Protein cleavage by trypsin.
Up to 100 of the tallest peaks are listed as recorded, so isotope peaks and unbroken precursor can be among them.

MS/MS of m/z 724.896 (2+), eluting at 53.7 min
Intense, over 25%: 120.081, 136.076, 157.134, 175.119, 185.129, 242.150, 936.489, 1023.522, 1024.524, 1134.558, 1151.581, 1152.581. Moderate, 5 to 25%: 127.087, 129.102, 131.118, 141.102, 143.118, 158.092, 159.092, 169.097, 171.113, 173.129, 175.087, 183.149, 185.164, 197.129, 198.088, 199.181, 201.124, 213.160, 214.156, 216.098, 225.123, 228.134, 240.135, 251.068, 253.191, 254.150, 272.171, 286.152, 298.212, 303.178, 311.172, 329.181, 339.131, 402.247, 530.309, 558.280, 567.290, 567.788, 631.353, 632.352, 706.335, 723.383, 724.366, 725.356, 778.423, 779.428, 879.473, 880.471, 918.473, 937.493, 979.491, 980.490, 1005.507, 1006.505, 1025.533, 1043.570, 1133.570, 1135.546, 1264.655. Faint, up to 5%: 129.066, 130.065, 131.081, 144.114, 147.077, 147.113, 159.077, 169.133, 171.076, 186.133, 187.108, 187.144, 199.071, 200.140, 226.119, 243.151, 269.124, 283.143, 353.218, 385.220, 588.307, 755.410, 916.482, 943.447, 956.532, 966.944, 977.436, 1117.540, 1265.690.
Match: ALIQSGTFTQVQR (99%)
Modified residues: none | Chemical formula: C63H105N19O20 | Matched intensity: 67% | Bond coverage: 11 of 12 | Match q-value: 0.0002 | Protein: ubiquitinyl hydrolase 1 (PTSG_12872, F2UMB7) | Location: 5444-5456
Assigned peaks: 175.119 y1+ | 303.178 y2+ | 402.247 y3+ | 530.309 y4+ | 631.353 y5+ | 778.423 y6+ | 879.473 y7+ | 936.489 y8+ | 1023.522 y9+ | 1151.581 y10+ | 1264.655 y11+ | 185.129 b2+ | 298.212 b3+ | 158.092 y1-NH3+ | 286.152 y2-NH3+ | 385.220 y3-NH3+ | 918.473 y8-H2O+ | 1005.507 y9-H2O+ | 1133.570 y10-H2O+ | 1134.558 y10-NH3+ | 567.290 y10-H2O++ | 157.134 a2+ | 131.081 internal GT-CO | 159.077 internal GT | 198.088 internal QS-H2O | 200.140 internal QV-CO | 214.156 internal IQ-CO | 216.098 internal QS | 228.134 internal QV | 242.150 internal IQ | 311.172 internal IQS-H2O | 329.181 internal IQS | 120.081 imm(F) | 186.133 b2+ iso1 | 243.151 internal IQ iso1 | 567.788 y10-H2O++ iso1 | 632.352 y5+ iso1 | 779.428 y6+ iso1 | 880.471 y7+ iso1 | 937.493 y8+ iso1 | 1006.505 y9-H2O+ iso1 | 1024.524 y9+ iso1 | 1025.533 y9+ iso2 | 1152.581 y10+ iso1